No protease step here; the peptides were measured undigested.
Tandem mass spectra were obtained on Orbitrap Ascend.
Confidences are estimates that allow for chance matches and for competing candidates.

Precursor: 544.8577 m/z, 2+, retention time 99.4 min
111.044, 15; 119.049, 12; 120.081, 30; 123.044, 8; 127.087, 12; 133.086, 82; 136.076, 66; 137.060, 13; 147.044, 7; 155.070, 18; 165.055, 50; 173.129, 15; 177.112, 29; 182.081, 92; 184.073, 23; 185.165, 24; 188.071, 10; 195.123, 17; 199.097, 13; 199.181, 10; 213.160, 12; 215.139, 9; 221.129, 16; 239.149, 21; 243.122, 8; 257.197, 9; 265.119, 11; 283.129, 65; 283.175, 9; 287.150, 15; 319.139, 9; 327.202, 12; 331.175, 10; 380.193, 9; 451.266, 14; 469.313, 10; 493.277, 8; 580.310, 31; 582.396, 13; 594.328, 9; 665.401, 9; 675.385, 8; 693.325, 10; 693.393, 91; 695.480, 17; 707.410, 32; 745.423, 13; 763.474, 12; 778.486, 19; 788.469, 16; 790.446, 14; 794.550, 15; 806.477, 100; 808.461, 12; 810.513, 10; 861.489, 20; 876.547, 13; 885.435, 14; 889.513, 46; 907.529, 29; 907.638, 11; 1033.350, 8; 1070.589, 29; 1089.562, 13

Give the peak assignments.
| m/z | ion |
|---|---|
| 182.081 | y1 +Y |
| 763.474 | y6 |
| 876.547 | y7 +L |
| 213.160 | b2 +VL |
| 582.396 | b5 +LQK |
| 794.550 | b7 +VL |
| 907.638 | b8 +L |
| 185.165 | a2 |
| 136.076 | Y immonium |

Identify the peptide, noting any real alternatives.
#1 VLLQKVLLY: 98%

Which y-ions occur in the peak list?
y1, y6 and y7.

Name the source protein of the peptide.
Methylmalonic aciduria type A protein, mitochondrial (MMAA, Q8IVH4), residues 121 to 129.

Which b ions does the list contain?
b2, b5, b7 and b8.

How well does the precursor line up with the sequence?
Compared with the calculated m/z (544.8575), the error amounts to +0.3 ppm.